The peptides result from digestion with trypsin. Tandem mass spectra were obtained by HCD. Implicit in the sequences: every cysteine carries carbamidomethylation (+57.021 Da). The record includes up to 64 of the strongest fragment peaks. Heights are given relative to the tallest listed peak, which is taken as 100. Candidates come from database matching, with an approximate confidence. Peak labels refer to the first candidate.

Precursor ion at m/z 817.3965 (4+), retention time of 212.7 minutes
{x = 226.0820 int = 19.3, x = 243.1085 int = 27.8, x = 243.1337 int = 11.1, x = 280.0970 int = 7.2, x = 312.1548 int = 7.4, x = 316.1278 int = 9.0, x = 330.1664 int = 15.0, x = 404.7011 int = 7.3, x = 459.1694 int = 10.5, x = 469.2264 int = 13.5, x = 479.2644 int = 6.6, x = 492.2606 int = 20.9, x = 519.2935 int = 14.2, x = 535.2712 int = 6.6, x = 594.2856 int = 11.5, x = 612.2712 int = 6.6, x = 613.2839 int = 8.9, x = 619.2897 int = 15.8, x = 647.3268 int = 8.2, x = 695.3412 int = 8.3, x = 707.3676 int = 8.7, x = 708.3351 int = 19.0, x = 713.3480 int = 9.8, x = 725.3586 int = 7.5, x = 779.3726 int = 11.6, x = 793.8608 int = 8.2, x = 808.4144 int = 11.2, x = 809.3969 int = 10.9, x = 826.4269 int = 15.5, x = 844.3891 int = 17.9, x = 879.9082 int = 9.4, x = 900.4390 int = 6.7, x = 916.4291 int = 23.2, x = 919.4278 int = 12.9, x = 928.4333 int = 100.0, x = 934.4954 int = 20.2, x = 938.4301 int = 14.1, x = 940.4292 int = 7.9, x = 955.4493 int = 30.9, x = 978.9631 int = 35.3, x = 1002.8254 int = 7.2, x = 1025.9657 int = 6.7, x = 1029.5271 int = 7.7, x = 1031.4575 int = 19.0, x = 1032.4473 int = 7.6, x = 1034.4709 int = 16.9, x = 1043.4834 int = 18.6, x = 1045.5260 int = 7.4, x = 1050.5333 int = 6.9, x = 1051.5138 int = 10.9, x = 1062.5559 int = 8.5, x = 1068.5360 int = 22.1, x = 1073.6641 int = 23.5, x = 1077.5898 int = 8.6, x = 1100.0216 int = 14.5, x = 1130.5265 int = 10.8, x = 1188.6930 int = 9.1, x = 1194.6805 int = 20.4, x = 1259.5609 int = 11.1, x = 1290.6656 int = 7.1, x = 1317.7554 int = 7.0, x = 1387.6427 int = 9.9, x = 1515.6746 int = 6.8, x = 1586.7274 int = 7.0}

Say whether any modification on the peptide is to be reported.
No modification to report.

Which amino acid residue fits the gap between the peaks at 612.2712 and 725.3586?
The interval measures 113.0874 and matches leucine or isoleucine (L/I), residue mass 113.0841.

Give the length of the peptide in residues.
Its length is 30 residues.

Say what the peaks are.
492.2606 [y4]; 708.3351 [y6]; 779.3726 [y7]; 916.4291 [y8]; 1031.4575 [y9]; 1130.5265 [y10]; 1259.5609 [y11]; 1387.6427 [y12]; 1515.6746 [y13]; 1586.7274 [y14]; 793.8608 [y14^2]; 844.3891 [y15^2]; 879.9082 [y16^2]; 928.4333 [y17^2]; 619.2897 [y17^3]; 978.9631 [y18^2]; 1043.4834 [y19^2]; 1100.0216 [y20^2]; 1051.5138 [y29^3]; 243.1085 [b2]; 612.2712 [b6]; 725.3586 [b7]; 955.4493 [b9]; 1068.5360 [b10]; 919.4278 [y17-18^2]; 1034.4709 [y19-18^2]; 226.0820 [b2-17]; 938.4301 [b9-17]; 1050.5333 [b10-18]; 243.1337 [int. EI]

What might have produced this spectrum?
NQPGNTLTEILETPATAQQEVDHATDMVSR (high)
Likely also present: DDLDLQNLIDFGQK/2 at m/z 817.41, with 459.1694 [b4]; 479.2644 [y4]; 594.2856 [y5]; 707.3676 [y6]; 934.4954 [y8]; 1062.5559 [y9]; 1290.6656 [y11]